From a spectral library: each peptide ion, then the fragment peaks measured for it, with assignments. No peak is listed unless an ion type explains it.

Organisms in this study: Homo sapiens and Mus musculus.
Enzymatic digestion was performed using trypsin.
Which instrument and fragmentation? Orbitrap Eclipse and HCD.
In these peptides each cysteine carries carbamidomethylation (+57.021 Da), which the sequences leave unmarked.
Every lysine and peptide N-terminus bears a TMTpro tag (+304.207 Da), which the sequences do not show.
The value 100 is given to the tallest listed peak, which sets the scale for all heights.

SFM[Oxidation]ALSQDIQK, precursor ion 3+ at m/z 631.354
120.08  7 (immonium F); 305.21  21 (intact tag); 331.13  13 (internal SQD); 392.25  11 (b1); 451.32  100 (y1)
511.32  7 (a2); 539.32  43 (b2); 561.37  5 (y2-H2O); 562.35  18 (y2-NH3); 579.38  33 (y2)
622.35  14 (b3-CH4SO); 686.35  34 (b3); 692.46  10 (y3); 693.39  20 (b4-CH4SO); 729.39  11 (a4)
757.39  55 (b4); 806.47  8 (b5-CH4SO); 807.49  8 (y4); 870.47  13 (b5)
Conf.: 0.99

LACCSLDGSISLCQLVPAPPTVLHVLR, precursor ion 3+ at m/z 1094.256
173.13  12 (internal SL-CO); 175.12  9 (y1); 199.11  7 (internal PT); 201.12  9 (internal SL); 237.13  6 (internal HV)
274.12  5 (internal LC); 289.10  30 (internal CQ); 296.16  6 (internal PPT); 305.21  7 (intact tag); 350.22  4 (internal VLH)
390.30  8 (a1); 395.23  11 (internal PPTV); 402.18  10 (internal LCQ); 418.30  25 (b1); 467.79  5 (y8 2+)
489.34  30 (b2); 507.31  5 (y4-NH3); 508.31  13 (internal PPTVL); 516.32  13 (y9 2+); 524.33  11 (y4)
637.41  6 (y5); 645.37  10 (internal PPTVLH); 649.37  24 (b3); 736.48  8 (y6); 809.40  20 (b4)
837.53  8 (y7); 868.43  5 (a5); 878.42  14 (b5-H2O); 896.43  28 (b5); 934.58  14 (y8)
981.52  7 (a6); 991.50  7 (b6-H2O); 1009.51  13 (b6); 1031.63  23 (y9); 1102.67  7 (y10)
1124.54  26 (b7); 1181.56  11 (b8); 1182.70  5 (y11-NH3); 1199.72  100 (y11); 1240.60  8 (a9)
1250.58  18 (b9-H2O); 1268.59  11 (b9); 1298.79  10 (y12); 1299.80  15 (y12 13C); 1363.67  8 (b10-H2O)
1381.67  7 (b10)
Conf.: 0.99